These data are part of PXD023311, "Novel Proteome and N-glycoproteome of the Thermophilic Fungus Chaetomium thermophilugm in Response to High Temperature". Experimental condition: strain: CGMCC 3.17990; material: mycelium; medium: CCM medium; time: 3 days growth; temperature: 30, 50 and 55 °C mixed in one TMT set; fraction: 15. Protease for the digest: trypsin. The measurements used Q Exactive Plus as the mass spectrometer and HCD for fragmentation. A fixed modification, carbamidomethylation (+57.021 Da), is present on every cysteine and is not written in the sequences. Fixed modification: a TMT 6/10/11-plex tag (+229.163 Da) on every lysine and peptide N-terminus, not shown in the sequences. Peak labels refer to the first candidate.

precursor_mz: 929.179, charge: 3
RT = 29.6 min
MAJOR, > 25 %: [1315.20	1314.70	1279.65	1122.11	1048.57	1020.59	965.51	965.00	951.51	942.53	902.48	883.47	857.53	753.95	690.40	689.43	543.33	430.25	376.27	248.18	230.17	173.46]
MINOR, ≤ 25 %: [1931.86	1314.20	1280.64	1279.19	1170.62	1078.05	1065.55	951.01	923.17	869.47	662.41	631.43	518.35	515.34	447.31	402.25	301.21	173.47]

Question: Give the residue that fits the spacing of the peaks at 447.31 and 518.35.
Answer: Delta = 71.04; match: alanine (A) (residue mass 71.04).

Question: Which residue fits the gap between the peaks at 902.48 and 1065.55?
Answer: The observed gap, 163.07, agrees with the residue mass of tyrosine (Y), 163.06.

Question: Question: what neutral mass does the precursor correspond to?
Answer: That works out to 2784.515 Da: (m/z − 1.00728) × 3.

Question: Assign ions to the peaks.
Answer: y1 = 376.27 | y2 = 447.31 | y3 = 518.35 | y4 = 631.43 | y6 = 857.53 | y7 = 1020.59 | y8^2 = 689.43 | y9^2 = 753.95 | y12^2 = 942.53 | y14^2 = 1048.57 | y15^2 = 1122.11 | b1 = 301.21 | b2 = 430.25 | b3 = 543.33 | b4 = 690.40 | b6 = 902.48 | b7 = 1065.55 | b9 = 1279.65 | b11^2 = 883.47 | b12^2 = 965.00 | b14^2 = 1078.05 | a2 = 402.25 | a3 = 515.34 | a4 = 662.41 | precursor-H2O^3 = 923.17 | tag ion = 230.17 | b12^2 13C = 965.51

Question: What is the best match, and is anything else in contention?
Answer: AEIFPDYVN(deam)EKYPELAAK, probability 0.99